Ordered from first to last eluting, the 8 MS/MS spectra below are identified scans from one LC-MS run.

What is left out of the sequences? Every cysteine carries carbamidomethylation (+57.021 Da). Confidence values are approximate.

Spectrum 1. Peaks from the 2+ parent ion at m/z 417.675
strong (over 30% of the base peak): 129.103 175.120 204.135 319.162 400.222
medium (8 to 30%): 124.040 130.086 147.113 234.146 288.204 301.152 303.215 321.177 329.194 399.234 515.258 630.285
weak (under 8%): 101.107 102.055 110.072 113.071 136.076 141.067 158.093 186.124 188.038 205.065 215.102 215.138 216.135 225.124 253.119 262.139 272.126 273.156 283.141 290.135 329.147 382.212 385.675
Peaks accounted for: 175.12 [y1] | 329.19 [y3] | 515.26 [y5] | 630.29 [y6] | 205.07 [b2] | 158.09 [y1-NH3] | 141.07 [b2-CH4SO] | 385.68 [precursor-CH4SO^2] | 102.06 [Imm-E]
Proposed peptides:
1. GM[Oxidation]DGEPGR | 0.98
Chemical formula: C31H51N11O14S
Calculated monoisotopic mass: 833.3338 Da
Intensity explained: 18%

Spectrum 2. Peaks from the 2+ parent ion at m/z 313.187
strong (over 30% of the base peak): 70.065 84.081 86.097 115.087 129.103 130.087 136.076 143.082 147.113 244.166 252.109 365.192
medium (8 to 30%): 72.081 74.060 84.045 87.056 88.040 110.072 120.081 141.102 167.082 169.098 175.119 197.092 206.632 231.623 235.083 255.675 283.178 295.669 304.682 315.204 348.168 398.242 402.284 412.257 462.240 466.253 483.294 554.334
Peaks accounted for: 147.11 [y1] | 244.17 [y2] | 315.20 [y3] | 412.26 [y4] | 206.63 [y4^2] | 483.29 [y5] | 554.33 [y6] | 143.08 [b2] | 129.10 [y1-H2O] | 130.09 [y1-NH3] | 115.09 [a2] | 70.07 [Imm-P] | 84.08 [Imm-K-NH3]
Proposed peptides:
1. AAAPAPK | 0.90
Chemical formula: C28H48N8O8
Calculated monoisotopic mass: 624.3595 Da
Intensity explained: 48%

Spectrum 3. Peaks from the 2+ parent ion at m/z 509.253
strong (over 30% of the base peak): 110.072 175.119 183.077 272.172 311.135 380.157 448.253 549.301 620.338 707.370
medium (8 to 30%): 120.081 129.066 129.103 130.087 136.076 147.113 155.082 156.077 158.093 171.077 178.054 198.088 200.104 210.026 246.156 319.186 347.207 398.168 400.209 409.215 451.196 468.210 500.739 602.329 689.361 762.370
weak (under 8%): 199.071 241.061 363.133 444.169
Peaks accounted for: 175.12 [y1] | 246.16 [y2] | 347.21 [y3] | 448.25 [y4] | 549.30 [y5] | 620.34 [y6] | 707.37 [y7] | 183.08 [b2] | 311.14 [b3] | 398.17 [b4] | 158.09 [y1-NH3] | 602.33 [y6-H2O] | 689.36 [y7-H2O] | 409.22 [y8-H2O^2] | 380.16 [b4-H2O] | 451.20 [b5-H2O] | 155.08 [a2] | 500.74 [precursor-NH3^2] | 200.10 [internal AQ]
Proposed peptides:
1. [Gln->pyro-Glu]-QAQSATTTAR | 0.99
Chemical formula: C40H68N14O17
Calculated monoisotopic mass: 1016.4887 Da
Intensity explained: 65%

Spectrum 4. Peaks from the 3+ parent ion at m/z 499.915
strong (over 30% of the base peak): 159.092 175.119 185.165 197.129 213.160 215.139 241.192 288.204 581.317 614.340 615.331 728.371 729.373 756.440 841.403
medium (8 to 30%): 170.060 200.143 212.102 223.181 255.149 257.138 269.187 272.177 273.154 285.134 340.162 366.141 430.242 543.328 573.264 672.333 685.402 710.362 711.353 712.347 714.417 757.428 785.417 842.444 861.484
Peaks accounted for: 175.12 [y1] | 581.32 [y5] | 710.36 [y6] | 841.40 [y7] | 272.18 [a2] | 159.09 [Imm-W]
Proposed peptides:
1. WLGATQMEPTHAR | 0.90
Chemical formula: C65H100N20O19S
Calculated monoisotopic mass: 1496.7194 Da
Intensity explained: 19%

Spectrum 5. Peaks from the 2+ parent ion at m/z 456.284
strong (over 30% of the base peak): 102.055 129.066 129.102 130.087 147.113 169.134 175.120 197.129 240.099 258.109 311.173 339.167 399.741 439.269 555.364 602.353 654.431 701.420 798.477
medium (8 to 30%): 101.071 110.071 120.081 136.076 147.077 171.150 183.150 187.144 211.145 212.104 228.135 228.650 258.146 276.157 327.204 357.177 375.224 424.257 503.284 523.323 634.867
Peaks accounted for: 147.11 [y1] | 276.16 [y2] | 375.22 [y3] | 503.28 [y4] | 602.35 [y5] | 701.42 [y6] | 798.48 [y7] | 399.74 [y7^2] | 211.15 [b2] | 129.10 [y1-H2O] | 130.09 [y1-NH3] | 258.15 [y2-H2O] | 183.15 [a2] | 327.20 [internal VVQ] | 339.17 [internal QVE-H2O] | 357.18 [internal QVE] | 424.26 [internal PVVQ] | 523.32 [internal PVVQV] | 101.07 [Imm-Q] | 102.06 [Imm-E]
Proposed peptides:
1. LPVVQVEK | 0.99
Chemical formula: C42H74N10O12
Calculated monoisotopic mass: 910.5488 Da
Intensity explained: 49%

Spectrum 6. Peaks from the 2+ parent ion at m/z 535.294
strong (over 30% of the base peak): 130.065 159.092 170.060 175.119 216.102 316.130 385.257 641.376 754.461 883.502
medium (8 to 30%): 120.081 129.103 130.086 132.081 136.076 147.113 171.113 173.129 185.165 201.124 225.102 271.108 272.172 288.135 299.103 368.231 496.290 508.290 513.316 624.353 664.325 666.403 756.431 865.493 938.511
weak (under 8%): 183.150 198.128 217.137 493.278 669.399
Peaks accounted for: 175.12 [y1] | 385.26 [y3] | 513.32 [y4] | 641.38 [y5] | 754.46 [y6] | 883.50 [y7] | 316.13 [b2] | 368.23 [y3-NH3] | 496.29 [y4-NH3] | 624.35 [y5-NH3] | 865.49 [y7-H2O] | 288.14 [a2] | 159.09 [Imm-W]
Proposed peptides:
1. WEIQQPIR | 0.99
Chemical formula: C49H76N14O13
Calculated monoisotopic mass: 1068.5716 Da
Intensity explained: 52%

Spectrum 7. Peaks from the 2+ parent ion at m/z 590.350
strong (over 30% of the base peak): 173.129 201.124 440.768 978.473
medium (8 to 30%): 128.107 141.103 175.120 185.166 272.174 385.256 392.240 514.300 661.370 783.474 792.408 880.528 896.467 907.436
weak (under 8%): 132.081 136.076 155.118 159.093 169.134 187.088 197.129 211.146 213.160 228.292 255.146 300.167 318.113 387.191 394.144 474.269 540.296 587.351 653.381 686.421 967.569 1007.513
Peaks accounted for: 175.12 [y1] | 474.27 [y4] | 587.35 [y5] | 686.42 [y6] | 783.47 [y7] | 392.24 [y7^2] | 880.53 [y8] | 440.77 [y8^2] | 272.17 [a2] | 159.09 [Imm-W]
Proposed peptides:
1. LWPPVIALDR | 0.95
Chemical formula: C57H90N14O13
Calculated monoisotopic mass: 1178.6812 Da
Intensity explained: 26%
Probably co-isolated: SLADMFELPR, 2+, precursor 589.80. Ions: 201.12 [b2] | 385.26 [y3] | 387.19 [b4] | 514.30 [y4] | 661.37 [y5] | 792.41 [y6] | 907.44 [y7] | 978.47 [y8]

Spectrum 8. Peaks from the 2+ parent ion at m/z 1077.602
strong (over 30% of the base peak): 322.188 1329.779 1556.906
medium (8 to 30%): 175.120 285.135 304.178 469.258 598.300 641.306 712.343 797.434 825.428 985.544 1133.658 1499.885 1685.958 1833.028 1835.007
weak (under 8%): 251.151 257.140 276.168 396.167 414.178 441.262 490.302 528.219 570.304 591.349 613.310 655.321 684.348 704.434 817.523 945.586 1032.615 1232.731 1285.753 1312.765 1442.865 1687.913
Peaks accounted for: 175.12 [y1] | 276.17 [y2] | 490.30 [y4] | 591.35 [y5] | 704.43 [y6] | 817.52 [y7] | 945.59 [y8] | 1032.62 [y9] | 1133.66 [y10] | 1232.73 [y11] | 1329.78 [y12] | 1442.87 [y13] | 1499.89 [y14] | 1556.91 [y15] | 1685.96 [y16] | 1833.03 [y17] | 985.54 [y18^2] | 322.19 [b3] | 469.26 [b4] | 598.30 [b5] | 655.32 [b6] | 712.34 [b7] | 825.43 [b8] | 1312.77 [y12-NH3] | 304.18 [b3-H2O] | 441.26 [a4] | 570.30 [a5] | 684.35 [a7] | 797.43 [a8] | 251.15 [internal LH] | 257.14 [internal HF-CO] | 285.14 [internal HF] | 396.17 [internal HFE-H2O] | 414.18 [internal HFE]
Proposed peptides:
1. ALHFEGGLPVTSQLLTTITR | 0.99
Chemical formula: C97H160N26O29
Calculated monoisotopic mass: 2153.1845 Da
Intensity explained: 93%

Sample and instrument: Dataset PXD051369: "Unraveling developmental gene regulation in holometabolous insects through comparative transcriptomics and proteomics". This sample is of Bombyx mori origin. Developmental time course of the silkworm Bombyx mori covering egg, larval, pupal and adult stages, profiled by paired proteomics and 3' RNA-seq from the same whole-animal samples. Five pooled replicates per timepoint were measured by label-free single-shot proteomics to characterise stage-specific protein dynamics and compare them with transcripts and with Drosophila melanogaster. Sample details: material: whole animal; time: pupa, day 3 post-pupation; stage: pupa. Digest: trypsin. The peptide ions were fragmented by HCD; the mass spectrometer was Orbitrap Exploris 480.